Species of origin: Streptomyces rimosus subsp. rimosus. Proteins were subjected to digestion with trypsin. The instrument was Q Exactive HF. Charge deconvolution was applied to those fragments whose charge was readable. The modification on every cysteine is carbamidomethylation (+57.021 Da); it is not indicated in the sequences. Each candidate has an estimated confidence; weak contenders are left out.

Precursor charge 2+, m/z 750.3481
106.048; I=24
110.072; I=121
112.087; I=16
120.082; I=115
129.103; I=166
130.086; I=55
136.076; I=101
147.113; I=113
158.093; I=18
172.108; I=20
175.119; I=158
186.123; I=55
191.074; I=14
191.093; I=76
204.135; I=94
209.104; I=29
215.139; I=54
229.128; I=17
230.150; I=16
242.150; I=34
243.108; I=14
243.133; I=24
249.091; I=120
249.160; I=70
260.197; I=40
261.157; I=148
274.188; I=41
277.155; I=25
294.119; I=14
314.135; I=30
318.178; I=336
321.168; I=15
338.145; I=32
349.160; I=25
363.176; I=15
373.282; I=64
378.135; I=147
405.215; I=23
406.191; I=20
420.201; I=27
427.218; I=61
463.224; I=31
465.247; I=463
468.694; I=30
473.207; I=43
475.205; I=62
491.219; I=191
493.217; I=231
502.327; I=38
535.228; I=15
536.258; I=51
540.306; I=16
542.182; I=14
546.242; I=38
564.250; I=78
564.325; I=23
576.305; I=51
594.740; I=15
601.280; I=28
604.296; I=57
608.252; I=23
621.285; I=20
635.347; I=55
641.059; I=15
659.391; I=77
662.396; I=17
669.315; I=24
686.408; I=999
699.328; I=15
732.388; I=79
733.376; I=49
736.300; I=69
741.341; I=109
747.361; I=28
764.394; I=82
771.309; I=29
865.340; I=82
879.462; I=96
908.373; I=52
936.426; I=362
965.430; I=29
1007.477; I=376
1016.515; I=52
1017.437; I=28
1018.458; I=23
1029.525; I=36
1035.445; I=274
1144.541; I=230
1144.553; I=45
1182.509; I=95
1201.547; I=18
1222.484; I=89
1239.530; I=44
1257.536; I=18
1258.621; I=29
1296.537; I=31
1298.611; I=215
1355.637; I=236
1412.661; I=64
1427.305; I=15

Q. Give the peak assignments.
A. 465.247: y_5+ | 1007.477: y_11+ | 936.426: y_10+ | 318.178: y_4+ | 1035.445: b_12+ | 1355.637: y_15+ | 493.217: b_6+ | 1144.541: y_12+ | 1298.611: y_14+ | 129.103: y_1-H2O+ | 261.157: y_3+ | 110.072: immonium H | 120.082: immonium F | 147.113: y_1+ | 741.341: precursor-H2O++ | 1182.509: b_13+ | 204.135: y_2+ | 865.340: b_10+ | 764.394: y_8+ | 564.250: b_7+ | 736.300: b_9+ | 1412.661: y_16+ | 475.205: b_6-H2O+ | 186.123: y_2-H2O+ | 130.086: y_1-NH3+ | 635.347: y_7+ | 536.258: a_7+ | 1239.530: b_14+ | 546.242: b_7-H2O+ | 338.145: b_5-H2O+ | 1296.537: b_15+ | 468.694: b_11++ | 209.104: internal-HA | 747.361: y_8-NH3+ | 601.280: y_13++ | 1017.437: b_12-H2O+ | 420.201: internal-PGHAG | 349.160: internal-GPGH | 669.315: y_15-H2O++ | 564.325: y_6+ | 621.285: b_8+ | 1201.547: y_13+ | 535.228: internal-PGHAGD | 363.176: internal-PGHA

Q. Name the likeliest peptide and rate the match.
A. SGGPGHAGDEAVFGGGK
Posterior probability: 99%

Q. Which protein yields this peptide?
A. Urease subunit alpha (ureC, A0ABY3ZC36), residues 37 to 53.